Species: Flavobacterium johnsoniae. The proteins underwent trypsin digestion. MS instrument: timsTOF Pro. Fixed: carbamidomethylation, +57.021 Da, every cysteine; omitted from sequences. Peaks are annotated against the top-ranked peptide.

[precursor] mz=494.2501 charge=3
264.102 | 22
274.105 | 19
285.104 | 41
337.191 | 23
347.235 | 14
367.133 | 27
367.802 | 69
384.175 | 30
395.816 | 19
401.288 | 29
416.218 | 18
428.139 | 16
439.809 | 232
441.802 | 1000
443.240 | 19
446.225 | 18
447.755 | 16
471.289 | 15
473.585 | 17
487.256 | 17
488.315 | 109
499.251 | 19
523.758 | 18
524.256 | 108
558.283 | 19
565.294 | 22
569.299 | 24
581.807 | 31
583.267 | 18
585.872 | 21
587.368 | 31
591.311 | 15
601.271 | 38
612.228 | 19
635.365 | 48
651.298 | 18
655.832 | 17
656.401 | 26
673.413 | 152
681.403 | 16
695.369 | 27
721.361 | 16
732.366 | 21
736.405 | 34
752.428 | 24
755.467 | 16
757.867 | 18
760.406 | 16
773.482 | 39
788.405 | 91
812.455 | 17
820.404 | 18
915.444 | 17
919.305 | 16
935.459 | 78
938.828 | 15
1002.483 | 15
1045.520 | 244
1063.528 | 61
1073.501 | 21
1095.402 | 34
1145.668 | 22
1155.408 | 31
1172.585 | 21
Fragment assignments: y(5)(2+) = 337.191, y(6) +D = 788.405, y(7) +F = 935.459, y(8) +Q = 1063.528, y(9)(2+) +V = 581.807, y(8)-18 = 1045.520, y(8)-17(2+) = 523.758
Peptide candidates:
1. NGFVQFDTHIFR	high
Monoisotopic mass: 1479.7259 Da; Stretches of unproven order: N1-F3, T8-R12